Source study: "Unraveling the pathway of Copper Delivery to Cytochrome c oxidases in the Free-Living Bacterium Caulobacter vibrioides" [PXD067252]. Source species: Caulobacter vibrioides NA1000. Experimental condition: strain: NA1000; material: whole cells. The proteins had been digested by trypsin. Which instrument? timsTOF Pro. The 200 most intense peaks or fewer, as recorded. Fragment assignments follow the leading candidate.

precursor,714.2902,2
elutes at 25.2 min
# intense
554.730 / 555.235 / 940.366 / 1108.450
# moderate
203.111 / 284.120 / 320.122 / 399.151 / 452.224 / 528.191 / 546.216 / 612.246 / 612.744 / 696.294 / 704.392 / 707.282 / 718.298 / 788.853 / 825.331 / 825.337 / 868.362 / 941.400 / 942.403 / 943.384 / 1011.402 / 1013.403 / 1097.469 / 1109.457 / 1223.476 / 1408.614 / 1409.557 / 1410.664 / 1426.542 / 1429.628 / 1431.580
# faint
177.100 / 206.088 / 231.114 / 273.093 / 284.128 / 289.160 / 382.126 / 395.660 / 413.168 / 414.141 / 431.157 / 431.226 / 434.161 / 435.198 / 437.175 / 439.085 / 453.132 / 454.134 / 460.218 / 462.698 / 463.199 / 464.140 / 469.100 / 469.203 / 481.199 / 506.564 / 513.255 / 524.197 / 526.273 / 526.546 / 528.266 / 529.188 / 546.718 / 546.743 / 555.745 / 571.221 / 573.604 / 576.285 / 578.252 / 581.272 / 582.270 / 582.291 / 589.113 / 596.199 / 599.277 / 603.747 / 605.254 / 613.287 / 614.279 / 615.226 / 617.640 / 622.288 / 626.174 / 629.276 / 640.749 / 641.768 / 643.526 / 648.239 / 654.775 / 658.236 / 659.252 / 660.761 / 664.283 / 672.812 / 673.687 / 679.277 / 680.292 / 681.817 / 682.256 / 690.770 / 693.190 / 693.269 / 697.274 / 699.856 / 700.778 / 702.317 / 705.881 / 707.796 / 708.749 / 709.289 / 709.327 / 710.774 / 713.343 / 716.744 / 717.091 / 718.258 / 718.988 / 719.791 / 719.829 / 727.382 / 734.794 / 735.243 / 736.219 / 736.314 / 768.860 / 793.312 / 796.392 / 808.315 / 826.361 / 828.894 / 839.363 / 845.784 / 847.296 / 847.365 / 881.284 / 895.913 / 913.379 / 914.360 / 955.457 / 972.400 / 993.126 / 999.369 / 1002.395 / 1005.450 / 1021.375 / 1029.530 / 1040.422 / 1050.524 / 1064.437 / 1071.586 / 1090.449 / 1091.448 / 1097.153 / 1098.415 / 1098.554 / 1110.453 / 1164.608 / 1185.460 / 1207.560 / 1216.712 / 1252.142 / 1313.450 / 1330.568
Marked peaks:
289.160 y2 +NR
452.224 y3 +Y
581.272 y4 +E
696.294 y5 +D
825.337 y6 +E
413.168 y6^2
940.366 y7 +D
1011.402 y8 +A
1108.450 y9 +P
554.730 y9^2
1223.476 y10 +D
612.246 y10^2
320.122 b3 +GFD
435.198 y3-NH3
808.315 y6-NH3
1090.449 y9-H2O
546.216 y9-NH3^2
177.100 a2
399.151 int DPAD
528.191 int PADED
546.718 y9-NH3^2+i
555.235 y9^2+i
612.744 y10^2+i
1091.448 y9-H2O+i
1109.457 y9+i
1110.453 y9+2i
Sequence: GFDPADEDEYNR (very strong)
Elemental formula: C60H82N16O25
Theoretical neutral mass: 1426.5637 Da
Matched intensity: 43%
Backbone bonds with an ion: 9 of 11
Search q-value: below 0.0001
Precursor neutral mass: 1426.566 Da
Residues the ladder does not order: G1-F2, N11-R12